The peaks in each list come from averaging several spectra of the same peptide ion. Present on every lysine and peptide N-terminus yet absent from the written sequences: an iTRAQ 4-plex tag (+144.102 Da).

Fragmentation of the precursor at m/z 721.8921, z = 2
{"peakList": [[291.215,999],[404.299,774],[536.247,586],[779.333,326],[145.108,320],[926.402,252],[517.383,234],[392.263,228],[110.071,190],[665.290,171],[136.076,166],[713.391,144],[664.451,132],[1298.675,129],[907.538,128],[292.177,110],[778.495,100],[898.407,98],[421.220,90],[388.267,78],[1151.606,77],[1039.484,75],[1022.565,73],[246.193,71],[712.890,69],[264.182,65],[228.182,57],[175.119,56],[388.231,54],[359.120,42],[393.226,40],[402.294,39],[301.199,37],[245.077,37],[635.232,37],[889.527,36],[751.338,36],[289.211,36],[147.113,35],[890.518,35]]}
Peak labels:
145.11  intact tag
245.08  ED internal
264.18  a1
291.22  y1
292.18  b1
359.12  DEN internal
393.23  a2
404.30  y2
421.22  b2
517.38  y3
536.25  b3
664.45  y4
665.29  b4
712.89  precursor-H2O++
751.34  a5
778.50  y5
779.33  b5
889.53  y6-H2O
890.52  y6-NH3
898.41  a6
907.54  y6
926.40  b6
1022.57  y7
1039.48  b7
1151.61  y8
Proposed sequence: FEDENFILK
Probability correct: 99%
Mods: only the fixed ones | Monoisotopic mass: 1441.7697 Da | Matched intensity: 78% | Bond coverage: 8 of 8 | Residues whose order the peaks leave open: none

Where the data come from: Sample: Plasmodium falciparum. Precursors were fragmented using HCD.